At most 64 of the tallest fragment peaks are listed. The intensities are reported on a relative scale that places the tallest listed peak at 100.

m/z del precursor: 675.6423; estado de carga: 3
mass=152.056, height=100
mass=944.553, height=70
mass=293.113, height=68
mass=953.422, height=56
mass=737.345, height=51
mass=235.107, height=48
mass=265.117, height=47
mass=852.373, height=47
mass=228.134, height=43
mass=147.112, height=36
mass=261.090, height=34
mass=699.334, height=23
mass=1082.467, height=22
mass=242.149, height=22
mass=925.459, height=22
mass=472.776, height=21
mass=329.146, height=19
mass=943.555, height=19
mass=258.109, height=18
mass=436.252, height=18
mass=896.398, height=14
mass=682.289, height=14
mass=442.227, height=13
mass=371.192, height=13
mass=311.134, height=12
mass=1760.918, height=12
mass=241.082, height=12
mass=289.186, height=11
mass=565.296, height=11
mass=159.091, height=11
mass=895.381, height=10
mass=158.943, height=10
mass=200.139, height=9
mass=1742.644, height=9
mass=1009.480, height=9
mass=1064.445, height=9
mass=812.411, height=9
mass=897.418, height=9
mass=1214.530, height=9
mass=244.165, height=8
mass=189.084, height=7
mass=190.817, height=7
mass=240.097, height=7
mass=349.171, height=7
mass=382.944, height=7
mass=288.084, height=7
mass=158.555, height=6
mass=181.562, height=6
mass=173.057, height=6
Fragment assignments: y1 147.112, y3 289.186, y4 436.252, y5 565.296, y7 737.345, y8 852.373, y9 953.422, y10 1082.467, b2 242.149, b3 371.192, b4 442.227, b6 699.334, b7 812.411, y2-H2O 200.139, y10-H2O 1064.445, int DGD 288.084, int QEA-H2O 311.134, int QEA 329.146
Likeliest peptide: LQEAQELMETDGDEFAAK
Confidence in the match: 99%
Theoretical neutral mass: 2023.9045 Da
Bond coverage: 13 of 17
Residues whose order the peaks leave open: L1-Q2, Q5-E6, G12-D13

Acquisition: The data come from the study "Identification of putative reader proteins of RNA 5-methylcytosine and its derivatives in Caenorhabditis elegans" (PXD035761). Material from Caenorhabditis elegans was analysed. Experimental condition: material: whole worm lysate, RNA bait pulldown; time: gravid adult; medium: NGM plates with E. coli HB101. The digestion used trypsin. Measurements were performed with Q Exactive as the instrument. Fragment peaks have been charge-reduced to 1+ wherever their charge could be determined.